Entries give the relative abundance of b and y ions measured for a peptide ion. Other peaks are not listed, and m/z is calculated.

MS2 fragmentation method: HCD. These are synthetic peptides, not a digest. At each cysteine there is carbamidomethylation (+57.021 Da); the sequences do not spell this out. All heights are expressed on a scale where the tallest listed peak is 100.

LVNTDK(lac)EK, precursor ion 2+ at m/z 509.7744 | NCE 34
peak_mz=905.457, i=19, annotation=y(7)
peak_mz=806.389, i=100, annotation=y(6)
peak_mz=692.346, i=19, annotation=y(5)
peak_mz=591.298, i=13, annotation=y(4)
peak_mz=476.271, i=16, annotation=y(3)
peak_mz=327.203, i=1, annotation=b(3)
peak_mz=276.155, i=4, annotation=y(2)
peak_mz=213.160, i=18, annotation=b(2)
peak_mz=147.113, i=8, annotation=y(1)

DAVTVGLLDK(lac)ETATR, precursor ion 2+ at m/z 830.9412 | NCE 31
peak_mz=1375.743, i=11, annotation=y(12)
peak_mz=1274.695, i=19, annotation=y(11)
peak_mz=1175.627, i=100, annotation=y(10)
peak_mz=1118.605, i=29, annotation=y(9)
peak_mz=1084.589, i=3, annotation=b(10)
peak_mz=1005.521, i=77, annotation=y(8)
peak_mz=892.437, i=49, annotation=y(7)
peak_mz=777.410, i=35, annotation=y(6)
peak_mz=688.375, i=2, annotation=y(12)²⁺
peak_mz=656.361, i=2, annotation=b(7)
peak_mz=577.294, i=6, annotation=y(5)
peak_mz=543.277, i=3, annotation=b(6)
peak_mz=486.256, i=16, annotation=b(5)
peak_mz=448.251, i=16, annotation=y(4)
peak_mz=387.187, i=40, annotation=b(4)
peak_mz=347.204, i=11, annotation=y(3)
peak_mz=286.140, i=28, annotation=b(3)
peak_mz=276.167, i=14, annotation=y(2)
peak_mz=187.071, i=38, annotation=b(2)
peak_mz=175.119, i=44, annotation=y(1)

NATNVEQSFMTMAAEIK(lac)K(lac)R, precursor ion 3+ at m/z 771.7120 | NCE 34
peak_mz=1322.681, i=15, annotation=y(10)
peak_mz=1223.536, i=6, annotation=b(11)
peak_mz=1191.640, i=41, annotation=y(9)
peak_mz=1122.488, i=7, annotation=b(10)
peak_mz=1090.593, i=40, annotation=y(8)
peak_mz=991.448, i=9, annotation=b(9)
peak_mz=959.552, i=95, annotation=y(7)
peak_mz=888.515, i=100, annotation=y(6)
peak_mz=844.380, i=12, annotation=b(8)
peak_mz=817.478, i=66, annotation=y(5)
peak_mz=757.348, i=10, annotation=b(7)
peak_mz=688.435, i=61, annotation=y(4)
peak_mz=629.289, i=5, annotation=b(6)
peak_mz=575.351, i=57, annotation=y(3)
peak_mz=500.246, i=19, annotation=b(5)
peak_mz=401.178, i=8, annotation=b(4)
peak_mz=375.235, i=40, annotation=y(2)
peak_mz=287.135, i=7, annotation=b(3)
peak_mz=186.087, i=22, annotation=b(2)
peak_mz=175.119, i=51, annotation=y(1)

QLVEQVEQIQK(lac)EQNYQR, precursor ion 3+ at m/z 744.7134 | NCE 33
peak_mz=1406.702, i=7, annotation=y(10)
peak_mz=1278.644, i=25, annotation=y(9)
peak_mz=1195.632, i=8, annotation=b(10)
peak_mz=1165.560, i=59, annotation=y(8)
peak_mz=1067.573, i=8, annotation=b(9)
peak_mz=1037.501, i=100, annotation=y(7)
peak_mz=954.489, i=21, annotation=b(8)
peak_mz=837.385, i=85, annotation=y(6)
peak_mz=826.430, i=17, annotation=b(7)
peak_mz=708.342, i=55, annotation=y(5)
peak_mz=698.378, i=6, annotation=b(11)²⁺
peak_mz=697.388, i=27, annotation=b(6)
peak_mz=598.320, i=25, annotation=b(5)
peak_mz=580.284, i=28, annotation=y(4)
peak_mz=519.254, i=5, annotation=y(7)²⁺
peak_mz=470.261, i=19, annotation=b(4)
peak_mz=466.241, i=18, annotation=y(3)
peak_mz=341.218, i=13, annotation=b(3)
peak_mz=303.178, i=25, annotation=y(2)
peak_mz=242.150, i=27, annotation=b(2)
peak_mz=175.119, i=36, annotation=y(1)

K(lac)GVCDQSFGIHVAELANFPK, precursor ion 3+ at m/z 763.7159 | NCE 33
peak_mz=1295.711, i=17, annotation=y(12)
peak_mz=1125.605, i=38, annotation=y(10)
peak_mz=1045.012, i=7, annotation=y(19)²⁺
peak_mz=988.546, i=32, annotation=y(9)
peak_mz=889.478, i=49, annotation=y(8)
peak_mz=886.952, i=28, annotation=y(16)²⁺
peak_mz=829.438, i=8, annotation=y(15)²⁺
peak_mz=818.441, i=11, annotation=y(7)
peak_mz=765.409, i=12, annotation=y(14)²⁺
peak_mz=721.893, i=9, annotation=y(13)²⁺
peak_mz=689.398, i=15, annotation=y(6)
peak_mz=576.314, i=15, annotation=y(5)
peak_mz=563.306, i=14, annotation=y(10)²⁺
peak_mz=505.277, i=9, annotation=y(4)
peak_mz=391.234, i=28, annotation=y(3)
peak_mz=357.213, i=85, annotation=b(3)
peak_mz=258.145, i=76, annotation=b(2)
peak_mz=244.166, i=100, annotation=y(2)
peak_mz=147.113, i=50, annotation=y(1)

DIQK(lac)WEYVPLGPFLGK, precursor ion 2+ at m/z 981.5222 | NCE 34
peak_mz=1405.751, i=13, annotation=y(12)
peak_mz=1401.705, i=6, annotation=b(11)
peak_mz=1219.672, i=12, annotation=y(11)
peak_mz=1090.630, i=12, annotation=y(10)
peak_mz=927.566, i=17, annotation=y(9)
peak_mz=872.415, i=6, annotation=b(6)
peak_mz=828.498, i=100, annotation=y(8)
peak_mz=743.372, i=7, annotation=b(5)
peak_mz=731.445, i=4, annotation=y(7)
peak_mz=618.361, i=37, annotation=y(6)
peak_mz=561.340, i=27, annotation=y(5)
peak_mz=557.293, i=27, annotation=b(4)
peak_mz=357.177, i=24, annotation=b(3)
peak_mz=317.218, i=7, annotation=y(3)
peak_mz=229.118, i=15, annotation=b(2)
peak_mz=204.134, i=14, annotation=y(2)
peak_mz=147.113, i=11, annotation=y(1)

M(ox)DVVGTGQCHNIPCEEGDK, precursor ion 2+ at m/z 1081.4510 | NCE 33
peak_mz=577.246, i=18, annotation=y(5)
peak_mz=448.204, i=18, annotation=y(4)
peak_mz=362.138, i=100, annotation=b(3)
peak_mz=319.161, i=34, annotation=y(3)
peak_mz=263.070, i=61, annotation=b(2)
peak_mz=262.140, i=13, annotation=y(2)
peak_mz=147.113, i=12, annotation=y(1)

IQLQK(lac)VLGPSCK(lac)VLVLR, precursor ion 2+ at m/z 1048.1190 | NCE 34
peak_mz=1200.677, i=100, annotation=y(10)
peak_mz=782.477, i=13, annotation=b(6)
peak_mz=683.409, i=16, annotation=b(5)
peak_mz=500.355, i=18, annotation=y(4)
peak_mz=483.293, i=10, annotation=b(4)
peak_mz=387.271, i=18, annotation=y(3)
peak_mz=355.234, i=30, annotation=b(3)
peak_mz=288.203, i=38, annotation=y(2)
peak_mz=242.150, i=85, annotation=b(2)
peak_mz=175.119, i=61, annotation=y(1)

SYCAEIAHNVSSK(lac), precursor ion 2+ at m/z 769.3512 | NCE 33
peak_mz=1127.569, i=100, annotation=y(10)
peak_mz=1056.532, i=73, annotation=y(9)
peak_mz=528.770, i=9, annotation=y(9)²⁺
peak_mz=251.103, i=50, annotation=b(2)
peak_mz=110.071, i=9, annotation=Imm-H

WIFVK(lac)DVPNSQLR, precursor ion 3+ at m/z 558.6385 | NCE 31
peak_mz=1128.601, i=2, annotation=y(9)
peak_mz=960.519, i=6, annotation=b(7)
peak_mz=928.485, i=7, annotation=y(8)
peak_mz=861.451, i=23, annotation=b(6)
peak_mz=813.458, i=7, annotation=y(7)
peak_mz=750.398, i=4, annotation=b(12)²⁺
peak_mz=746.424, i=12, annotation=b(5)
peak_mz=714.389, i=100, annotation=y(6)
peak_mz=617.337, i=30, annotation=y(5)
peak_mz=614.338, i=1, annotation=y(10)²⁺
peak_mz=586.311, i=2, annotation=b(9)²⁺
peak_mz=546.307, i=13, annotation=b(4)
peak_mz=503.294, i=16, annotation=y(4)
peak_mz=447.239, i=8, annotation=b(3)
peak_mz=416.262, i=6, annotation=y(3)
peak_mz=357.698, i=30, annotation=y(6)²⁺
peak_mz=300.171, i=26, annotation=b(2)
peak_mz=288.203, i=7, annotation=y(2)
peak_mz=252.150, i=3, annotation=y(4)²⁺
peak_mz=175.119, i=26, annotation=y(1)